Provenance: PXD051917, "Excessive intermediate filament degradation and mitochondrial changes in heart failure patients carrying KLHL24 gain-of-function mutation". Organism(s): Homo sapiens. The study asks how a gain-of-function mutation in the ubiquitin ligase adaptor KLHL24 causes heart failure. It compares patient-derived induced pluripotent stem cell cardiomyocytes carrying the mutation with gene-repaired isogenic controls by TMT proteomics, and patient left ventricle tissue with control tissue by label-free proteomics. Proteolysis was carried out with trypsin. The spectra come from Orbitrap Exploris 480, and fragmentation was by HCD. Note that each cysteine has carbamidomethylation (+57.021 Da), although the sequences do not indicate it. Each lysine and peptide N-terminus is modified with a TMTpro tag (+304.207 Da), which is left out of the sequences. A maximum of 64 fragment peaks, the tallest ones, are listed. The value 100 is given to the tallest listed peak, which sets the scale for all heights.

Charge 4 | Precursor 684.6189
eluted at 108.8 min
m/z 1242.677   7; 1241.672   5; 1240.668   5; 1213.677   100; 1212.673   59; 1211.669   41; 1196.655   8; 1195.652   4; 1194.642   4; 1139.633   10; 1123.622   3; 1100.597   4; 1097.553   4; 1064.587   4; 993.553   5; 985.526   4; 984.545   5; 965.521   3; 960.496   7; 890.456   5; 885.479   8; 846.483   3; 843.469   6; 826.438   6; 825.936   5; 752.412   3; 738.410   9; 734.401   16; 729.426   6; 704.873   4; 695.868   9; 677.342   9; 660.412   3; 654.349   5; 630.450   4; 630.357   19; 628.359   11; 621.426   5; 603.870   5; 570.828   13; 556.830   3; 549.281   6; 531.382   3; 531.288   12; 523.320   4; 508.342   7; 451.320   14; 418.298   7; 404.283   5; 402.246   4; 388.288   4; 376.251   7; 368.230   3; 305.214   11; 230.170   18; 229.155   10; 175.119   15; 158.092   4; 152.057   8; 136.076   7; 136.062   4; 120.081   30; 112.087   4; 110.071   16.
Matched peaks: 175.119 = y1 +R, 402.246 = y3 +QV, 531.288 = y4 +E, 630.357 = y5 +V, 729.426 = y6 +V, 843.469 = y7 +N, 734.401 = b4, 960.496 = b6 +PE, 1097.553 = b7 +H, 549.281 = b7++, 654.349 = b9++ +PL, 704.873 = b10++ +T, 825.936 = b12++ +LE, 890.456 = b13++ +E, 158.092 = y1-NH3, 826.438 = y7-NH3, 695.868 = b10-H2O++, 752.412 = b11-H2O++, 110.071 = imm(H), 112.087 = imm(R-NH3), 305.214 = intact tag
Hits:
1. SINDPEHPLTLEELNVVEQVR - almost certain, 98%
Mods: only the fixed ones | Elemental formula: C113[13C]7H196N30[15N]2O40 | Theoretical neutral mass: 2734.4462 Da | Error: +0.1 ppm | Precursor neutral mass: 2734.446 Da | Residues whose order the peaks leave open: S1-D4, P5-E6, P8-L9, L11-E12, Q19-V20